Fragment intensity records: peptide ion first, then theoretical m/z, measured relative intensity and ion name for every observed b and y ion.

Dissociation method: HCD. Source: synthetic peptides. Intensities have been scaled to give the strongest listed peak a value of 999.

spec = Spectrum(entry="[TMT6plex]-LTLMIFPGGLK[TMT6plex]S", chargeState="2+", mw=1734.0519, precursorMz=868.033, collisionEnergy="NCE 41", ions=[(343.254, 460, "b(1)"), (444.302, 789, "b(2)"), (463.308, 280, "y(2)"), (557.386, 949, "b(3)"), (576.392, 60, "y(3)"), (688.427, 999, "b(4)"), (690.435, 200, "y(5)"), (787.488, 799, "y(6)"), (801.511, 360, "b(5)"), (934.556, 210, "y(7)"), (948.579, 140, "b(6)"), (1047.640, 50, "y(8)")])

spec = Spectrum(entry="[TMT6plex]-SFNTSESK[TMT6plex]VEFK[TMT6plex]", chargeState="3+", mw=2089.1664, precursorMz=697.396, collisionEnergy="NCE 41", ions=[(317.202, 999, "b(1)"), (376.276, 879, "y(1)"), (464.271, 420, "b(2)"), (523.344, 979, "y(2)"), (554.860, 80, "y(5)++"), (578.314, 549, "b(3)"), (598.376, 280, "y(6)++"), (652.387, 829, "y(3)"), (662.897, 70, "y(7)++"), (670.367, 310, "b(8)++"), (679.361, 370, "b(4)"), (706.414, 280, "y(8)++"), (719.901, 110, "b(9)++"), (751.455, 559, "y(4)"), (756.937, 70, "y(9)++"), (766.393, 270, "b(5)"), (784.422, 200, "b(10)++"), (813.959, 70, "y(10)++"), (857.956, 40, "b(11)++"), (887.493, 110, "y(11)++"), (895.436, 370, "b(6)"), (982.468, 280, "b(7)"), (1108.713, 30, "y(5)"), (1195.745, 40, "y(6)"), (1339.726, 50, "b(8)")])

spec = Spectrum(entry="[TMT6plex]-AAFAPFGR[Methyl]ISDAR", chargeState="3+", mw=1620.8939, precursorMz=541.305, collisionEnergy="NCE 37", ions=[(175.119, 110, "y(1)"), (246.156, 999, "y(2)"), (301.207, 60, "b(1)"), (372.244, 80, "b(2)"), (448.215, 20, "y(4)"), (519.313, 150, "b(3)"), (531.308, 20, "b(8)++"), (552.301, 10, "y(10)++"), (561.299, 40, "y(5)"), (590.350, 220, "b(4)"), (625.836, 10, "y(11)++"), (631.366, 20, "b(10)++"), (661.354, 30, "y(12)++"), (688.880, 719, "b(11)++"), (724.398, 30, "b(12)++"), (834.471, 20, "b(6)"), (891.493, 10, "b(7)")])

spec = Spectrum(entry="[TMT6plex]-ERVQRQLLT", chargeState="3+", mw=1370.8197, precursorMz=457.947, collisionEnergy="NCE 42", ions=[(120.066, 211, "y(1)"), (233.150, 28, "y(2)"), (258.161, 141, "b(2)++"), (307.695, 42, "b(3)++"), (359.213, 127, "b(1)"), (371.724, 113, "b(4)++"), (379.730, 28, "y(6)++"), (429.264, 113, "y(7)++"), (449.775, 999, "b(5)++"), (474.292, 28, "y(4)"), (507.314, 56, "y(8)++"), (513.804, 56, "b(6)++"), (515.314, 28, "b(2)"), (570.346, 42, "b(7)++"), (614.382, 56, "b(3)"), (630.393, 28, "y(5)"), (742.441, 98, "b(4)"), (758.452, 28, "y(6)"), (857.520, 56, "y(7)"), (898.542, 14, "b(5)")])

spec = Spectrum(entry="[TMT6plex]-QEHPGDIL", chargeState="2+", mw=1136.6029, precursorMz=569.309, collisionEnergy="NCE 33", ions=[(245.186, 10, "y(2)"), (358.229, 20, "b(1)"), (361.195, 20, "b(4)++"), (389.706, 70, "b(5)++"), (447.219, 999, "b(6)++"), (487.271, 130, "b(2)"), (503.761, 200, "b(7)++"), (514.287, 180, "y(5)"), (624.330, 420, "b(3)"), (893.431, 20, "b(6)")])

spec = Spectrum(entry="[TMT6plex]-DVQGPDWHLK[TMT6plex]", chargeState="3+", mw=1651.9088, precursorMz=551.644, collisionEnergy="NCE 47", ions=[(313.713, 150, "y(3)++"), (345.197, 799, "b(1)"), (376.276, 869, "y(1)"), (444.266, 470, "b(2)"), (489.360, 999, "y(2)"), (572.324, 480, "b(3)"), (626.419, 180, "y(3)"), (629.346, 350, "b(4)"), (726.398, 30, "b(5)"), (812.498, 20, "y(4)"), (841.425, 509, "b(6)"), (1027.505, 20, "b(7)")])

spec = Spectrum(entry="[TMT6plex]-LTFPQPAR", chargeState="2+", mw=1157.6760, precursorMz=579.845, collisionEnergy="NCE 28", ions=[(175.119, 999, "y(1)"), (246.156, 20, "y(2)"), (343.209, 190, "y(3)"), (343.254, 719, "b(1)"), (444.302, 320, "b(2)"), (471.267, 20, "y(4)"), (568.320, 370, "y(5)"), (591.370, 829, "b(3)"), (688.423, 30, "b(4)"), (715.389, 180, "y(6)"), (816.482, 919, "b(5)"), (984.572, 240, "b(7)")])

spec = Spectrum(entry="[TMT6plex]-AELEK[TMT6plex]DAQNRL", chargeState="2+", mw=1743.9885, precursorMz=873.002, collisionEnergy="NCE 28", ions=[(301.207, 70, "b(1)"), (402.246, 20, "y(3)"), (430.250, 110, "b(2)"), (530.305, 30, "y(4)"), (537.317, 110, "y(7)++"), (543.334, 50, "b(3)"), (572.834, 30, "b(6)++"), (601.342, 999, "y(5)"), (658.380, 150, "y(9)++"), (672.377, 120, "b(4)"), (716.369, 50, "y(6)"), (722.901, 40, "y(10)++"), (807.454, 350, "b(10)++"), (1029.635, 30, "b(5)"), (1073.626, 90, "y(7)"), (1144.661, 679, "b(6)"), (1202.669, 30, "y(8)"), (1315.753, 50, "y(9)")])

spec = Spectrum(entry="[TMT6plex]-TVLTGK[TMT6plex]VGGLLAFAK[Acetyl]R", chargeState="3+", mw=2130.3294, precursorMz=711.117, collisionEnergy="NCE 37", ions=[(175.119, 939, "y(1)"), (331.218, 649, "b(1)"), (416.262, 140, "y(3)"), (430.286, 589, "b(2)"), (529.852, 609, "b(6)++"), (543.370, 420, "b(3)"), (563.330, 160, "y(4)"), (579.387, 280, "b(7)++"), (607.897, 190, "b(8)++"), (634.367, 300, "y(5)"), (636.408, 480, "b(9)++"), (644.418, 140, "b(4)"), (692.950, 659, "b(10)++"), (701.440, 100, "b(5)"), (715.956, 90, "y(11)++"), (744.467, 320, "y(12)++"), (747.451, 230, "y(6)"), (749.492, 709, "b(11)++"), (785.011, 999, "b(12)++"), (794.990, 569, "y(13)++"), (851.532, 609, "y(14)++"), (858.545, 430, "b(13)++"), (894.063, 240, "b(14)++"), (901.067, 559, "y(15)++"), (917.557, 150, "y(8)"), (974.578, 679, "y(9)"), (979.116, 250, "b(15)++"), (1073.647, 300, "y(10)")])

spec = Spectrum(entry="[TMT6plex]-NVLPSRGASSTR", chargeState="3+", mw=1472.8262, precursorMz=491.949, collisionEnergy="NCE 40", ions=[(175.119, 769, "y(1)"), (276.167, 50, "y(2)"), (344.213, 539, "b(1)"), (363.199, 30, "y(3)"), (367.699, 20, "y(7)++"), (443.282, 999, "b(2)"), (448.779, 50, "b(6)++"), (450.231, 100, "y(4)"), (459.741, 150, "y(9)++"), (516.283, 100, "y(10)++"), (521.268, 60, "y(5)"), (556.366, 529, "b(3)"), (565.817, 80, "y(11)++"), (578.289, 410, "y(6)"), (599.841, 70, "b(10)++"), (650.365, 110, "b(11)++"), (740.450, 50, "b(5)"), (918.475, 40, "y(9)")])